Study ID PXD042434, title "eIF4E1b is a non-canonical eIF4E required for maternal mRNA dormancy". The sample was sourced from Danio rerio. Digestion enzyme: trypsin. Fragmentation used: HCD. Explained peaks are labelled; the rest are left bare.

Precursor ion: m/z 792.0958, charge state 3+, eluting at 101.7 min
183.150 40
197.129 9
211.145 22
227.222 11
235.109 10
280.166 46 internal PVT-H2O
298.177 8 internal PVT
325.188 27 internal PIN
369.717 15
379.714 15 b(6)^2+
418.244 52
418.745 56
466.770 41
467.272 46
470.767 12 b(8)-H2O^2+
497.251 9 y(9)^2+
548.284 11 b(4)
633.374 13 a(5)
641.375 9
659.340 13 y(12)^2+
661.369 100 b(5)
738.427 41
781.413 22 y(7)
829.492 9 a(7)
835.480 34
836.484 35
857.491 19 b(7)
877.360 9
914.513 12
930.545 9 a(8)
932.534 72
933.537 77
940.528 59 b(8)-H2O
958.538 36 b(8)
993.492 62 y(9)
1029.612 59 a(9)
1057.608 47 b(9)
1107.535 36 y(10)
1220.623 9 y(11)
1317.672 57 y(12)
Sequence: RDIYLPVTVPINPDGTFTIDK
ID confidence: confident
Other candidates: none
Modifications: none; Bonds covered: 10 of 20; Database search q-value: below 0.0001; Protein: Vitellogenin 4 precursor (vtg4, A0A8M1NAN4); Protein's organism: Danio rerio; Measured neutral mass: 2373.266 Da